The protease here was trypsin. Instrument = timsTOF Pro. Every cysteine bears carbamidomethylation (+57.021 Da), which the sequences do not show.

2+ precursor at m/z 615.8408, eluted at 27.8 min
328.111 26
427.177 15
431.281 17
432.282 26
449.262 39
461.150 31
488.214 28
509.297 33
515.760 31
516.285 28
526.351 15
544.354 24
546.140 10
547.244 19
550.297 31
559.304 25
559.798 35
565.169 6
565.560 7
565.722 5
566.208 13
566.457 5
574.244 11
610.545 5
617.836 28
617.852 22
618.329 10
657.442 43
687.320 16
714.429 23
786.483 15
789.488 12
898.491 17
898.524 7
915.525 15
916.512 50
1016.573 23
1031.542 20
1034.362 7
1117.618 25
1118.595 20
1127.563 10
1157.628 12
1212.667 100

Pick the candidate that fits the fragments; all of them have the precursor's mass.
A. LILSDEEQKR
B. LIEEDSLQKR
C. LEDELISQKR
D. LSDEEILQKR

LSDEEILQKR, labeled D. Totals of matched b and y ions: 1 for A, 3 for B, 1 for C and 7 for D.

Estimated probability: 0.99
Labelled peaks: 427.177 b4-H2O, 449.262 y7-H2O++, 461.150 int. SDEE, 544.354 y4, 550.297 y9-H2O++, 559.304 y9++, 574.244 b5, 657.442 y5, 687.320 b6, 786.483 y6, 898.491 y7-NH3, 915.525 y7